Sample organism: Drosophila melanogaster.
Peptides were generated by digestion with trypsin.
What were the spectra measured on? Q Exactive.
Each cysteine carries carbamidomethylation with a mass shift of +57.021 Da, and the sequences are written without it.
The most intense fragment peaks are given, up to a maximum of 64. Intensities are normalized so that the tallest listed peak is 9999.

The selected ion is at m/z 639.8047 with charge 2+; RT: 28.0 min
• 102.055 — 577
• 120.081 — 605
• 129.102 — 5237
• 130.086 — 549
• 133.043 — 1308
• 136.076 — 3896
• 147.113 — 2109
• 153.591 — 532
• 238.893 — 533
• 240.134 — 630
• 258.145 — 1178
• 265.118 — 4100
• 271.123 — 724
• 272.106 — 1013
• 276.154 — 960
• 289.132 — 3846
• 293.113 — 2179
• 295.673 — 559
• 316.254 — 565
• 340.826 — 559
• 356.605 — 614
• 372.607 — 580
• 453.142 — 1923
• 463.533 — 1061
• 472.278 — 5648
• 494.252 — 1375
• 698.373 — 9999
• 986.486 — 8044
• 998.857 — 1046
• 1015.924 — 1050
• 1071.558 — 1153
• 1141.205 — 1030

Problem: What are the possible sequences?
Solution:
1) YECKPEPVEK - very strong, 99%

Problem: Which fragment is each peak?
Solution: 147.113 y1+, 276.154 y2+, 472.278 y4+, 698.373 y6+, 986.486 y8+, 293.113 b2+, 453.142 b3+, 129.102 y1-H2O+, 130.086 y1-NH3+, 258.145 y2-H2O+, 265.118 a2+, 289.132 CK internal, 102.055 E immonium, 133.043 C(cam) immonium, 136.076 Y immonium